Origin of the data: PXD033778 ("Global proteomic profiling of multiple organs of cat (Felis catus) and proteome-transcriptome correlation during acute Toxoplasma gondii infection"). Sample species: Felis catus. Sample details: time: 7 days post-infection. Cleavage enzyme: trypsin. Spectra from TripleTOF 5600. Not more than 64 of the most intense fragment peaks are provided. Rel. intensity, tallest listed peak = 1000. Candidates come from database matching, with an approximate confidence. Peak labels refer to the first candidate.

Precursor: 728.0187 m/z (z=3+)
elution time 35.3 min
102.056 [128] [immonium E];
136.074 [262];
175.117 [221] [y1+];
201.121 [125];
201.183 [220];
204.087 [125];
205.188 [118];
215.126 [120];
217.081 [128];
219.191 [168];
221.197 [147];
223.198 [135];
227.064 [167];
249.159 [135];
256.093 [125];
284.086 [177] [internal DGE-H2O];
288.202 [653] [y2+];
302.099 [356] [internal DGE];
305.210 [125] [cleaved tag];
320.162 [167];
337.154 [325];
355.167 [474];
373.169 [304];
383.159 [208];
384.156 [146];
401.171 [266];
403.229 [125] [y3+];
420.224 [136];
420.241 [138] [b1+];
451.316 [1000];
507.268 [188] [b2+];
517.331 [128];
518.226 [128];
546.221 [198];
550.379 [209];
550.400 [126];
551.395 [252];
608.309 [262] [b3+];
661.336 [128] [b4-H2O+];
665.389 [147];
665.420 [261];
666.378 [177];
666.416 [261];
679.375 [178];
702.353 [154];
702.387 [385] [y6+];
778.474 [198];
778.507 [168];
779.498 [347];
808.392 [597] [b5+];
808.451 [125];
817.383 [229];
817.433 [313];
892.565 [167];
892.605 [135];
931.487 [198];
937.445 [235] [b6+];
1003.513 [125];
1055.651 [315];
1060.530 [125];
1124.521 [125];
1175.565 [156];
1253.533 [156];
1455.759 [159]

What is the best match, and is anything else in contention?
[iTRAQ8plex]-DSTAEEADELDGEIDLR (prob. 99%)

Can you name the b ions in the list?
b1, b2, b3, b5 and b6.